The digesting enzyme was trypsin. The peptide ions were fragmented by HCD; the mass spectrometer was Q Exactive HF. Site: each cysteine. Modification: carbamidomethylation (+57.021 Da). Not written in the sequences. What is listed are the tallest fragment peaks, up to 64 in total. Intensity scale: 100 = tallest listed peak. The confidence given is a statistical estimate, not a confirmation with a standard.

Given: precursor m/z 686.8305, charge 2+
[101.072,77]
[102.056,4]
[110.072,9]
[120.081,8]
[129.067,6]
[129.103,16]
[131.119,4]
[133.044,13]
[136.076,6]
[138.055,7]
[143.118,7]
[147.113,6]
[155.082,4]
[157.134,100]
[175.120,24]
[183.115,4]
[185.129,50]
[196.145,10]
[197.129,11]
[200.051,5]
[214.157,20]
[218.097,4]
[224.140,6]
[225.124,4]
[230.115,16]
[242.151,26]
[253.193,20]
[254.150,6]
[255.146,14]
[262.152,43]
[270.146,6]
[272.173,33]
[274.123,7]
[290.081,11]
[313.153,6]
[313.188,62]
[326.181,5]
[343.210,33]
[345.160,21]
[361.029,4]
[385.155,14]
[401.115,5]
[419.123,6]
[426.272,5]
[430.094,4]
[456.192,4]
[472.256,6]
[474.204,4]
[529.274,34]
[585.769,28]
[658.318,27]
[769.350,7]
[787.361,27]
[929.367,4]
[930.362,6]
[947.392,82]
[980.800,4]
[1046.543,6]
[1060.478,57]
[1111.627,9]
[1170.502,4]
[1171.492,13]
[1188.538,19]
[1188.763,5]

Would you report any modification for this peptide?
The answer is no.

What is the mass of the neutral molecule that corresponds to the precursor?
1371.646 Da, which is the difference m/z − 1.00728 multiplied by 2.

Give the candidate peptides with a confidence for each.
#1 AIQLCEEGEAPR	99%

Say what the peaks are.
- 101.072: imm Q
- 102.056: imm E
- 133.044: imm C(cam)
- 157.134: a2
- 175.120: y1
- 185.129: b2
- 214.157: internal IQ-CO
- 242.151: internal IQ
- 255.146: y2-NH3
- 272.173: y2
- 274.123: internal LC
- 290.081: internal CE
- 313.188: b3
- 326.181: y3-NH3
- 343.210: y3
- 401.115: internal CEE-H2O
- 419.123: internal CEE
- 426.272: b4
- 472.256: y4
- 474.204: y8++
- 529.274: y5
- 585.769: y10-H2O++
- 658.318: y6
- 769.350: y7-H2O
- 787.361: y7
- 930.362: y8-NH3
- 947.392: y8
- 1060.478: y9
- 1188.538: y10

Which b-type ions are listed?
b2, b3 and b4.

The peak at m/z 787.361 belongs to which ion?
m/z 787.361 is assigned as y7, that is, the last 7 residues (EEGEAPR), charge 1+.

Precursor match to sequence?
m/z (calc) = 686.8299; error = +0.9 ppm.

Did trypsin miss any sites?
No site was missed.